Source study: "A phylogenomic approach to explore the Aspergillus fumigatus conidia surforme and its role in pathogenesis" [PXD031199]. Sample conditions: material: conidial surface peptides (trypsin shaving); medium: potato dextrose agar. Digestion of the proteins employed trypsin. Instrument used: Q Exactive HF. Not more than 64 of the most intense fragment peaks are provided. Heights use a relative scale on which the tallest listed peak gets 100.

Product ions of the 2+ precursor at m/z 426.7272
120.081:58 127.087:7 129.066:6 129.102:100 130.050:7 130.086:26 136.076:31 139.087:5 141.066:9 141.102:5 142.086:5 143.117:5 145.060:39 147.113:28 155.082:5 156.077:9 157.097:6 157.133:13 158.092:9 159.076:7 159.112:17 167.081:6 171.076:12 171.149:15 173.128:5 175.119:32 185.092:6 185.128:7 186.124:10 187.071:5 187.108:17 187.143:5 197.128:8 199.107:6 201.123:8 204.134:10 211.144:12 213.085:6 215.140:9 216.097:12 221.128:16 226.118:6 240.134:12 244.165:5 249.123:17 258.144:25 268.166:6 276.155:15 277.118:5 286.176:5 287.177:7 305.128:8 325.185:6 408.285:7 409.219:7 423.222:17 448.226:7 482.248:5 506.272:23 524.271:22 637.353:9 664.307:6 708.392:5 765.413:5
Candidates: {"SGALTFEK": 0.99}
Monoisotopic mass: 851.4389 Da
Cleavages seen: 7 of 7
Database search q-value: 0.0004
Fragment annotation: y1-H2O = 129.102, imm. F = 120.081, b2 = 145.060, y1 = 147.113, y1-NH3 = 130.086, y2-H2O = 258.144, y4 = 524.271, y3 = 423.222, y2 = 276.155, b3 = 216.097, y5 = 637.353, int. ALT-H2O = 268.166, int. ALT = 286.176, y6 = 708.392, y7 = 765.413